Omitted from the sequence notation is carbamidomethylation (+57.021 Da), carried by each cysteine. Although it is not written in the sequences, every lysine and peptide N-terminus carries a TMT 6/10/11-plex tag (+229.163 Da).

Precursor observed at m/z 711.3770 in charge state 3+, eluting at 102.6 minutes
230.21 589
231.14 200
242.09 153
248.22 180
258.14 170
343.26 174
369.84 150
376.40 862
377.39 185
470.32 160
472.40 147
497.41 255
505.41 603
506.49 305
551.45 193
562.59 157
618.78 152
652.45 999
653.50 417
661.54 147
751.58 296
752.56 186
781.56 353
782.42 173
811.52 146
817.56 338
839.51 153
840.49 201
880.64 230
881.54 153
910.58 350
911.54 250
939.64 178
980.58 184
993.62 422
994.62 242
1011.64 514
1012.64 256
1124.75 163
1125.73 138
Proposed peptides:
* YSATEETLQEVFEK (prob. 0.99)
Mods: only the fixed ones; Elemental formula: C90[13C]8H152N18[15N]2O32; Calculated mass: 2131.1091 Da; Error: +0.1 ppm; Backbone bonds with an ion: 9 of 13; Protein match: Nucleolin (NCL, P19338); Residues: 495-508; Taxon: Homo sapiens; Specificity: one end was not made by the enzyme; Order taken from the database: Y1-A3, T4-E5, V11-F12
Assigned peaks:
376.40,y1
505.41,y2
751.58,y4
880.64,y5
551.45,b3
781.56,b5
910.58,b6
1011.64,b7
1124.75,b8
993.62,b7-H2O
497.41,b7-H2O²⁺
652.45,b4 or y3
377.39,y1 13C
752.56,y4 13C
782.42,b5 13C
881.54,y5 13C
911.54,b6 13C
994.62,b7-H2O 13C
1012.64,b7 13C
1125.73,b8 13C

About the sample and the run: This sample is of Homo sapiens origin. The proteins had been digested by trypsin. Precursors were fragmented using HCD; instrument: Orbitrap Fusion. Expect fragment mass errors of up to 0.5 m/z.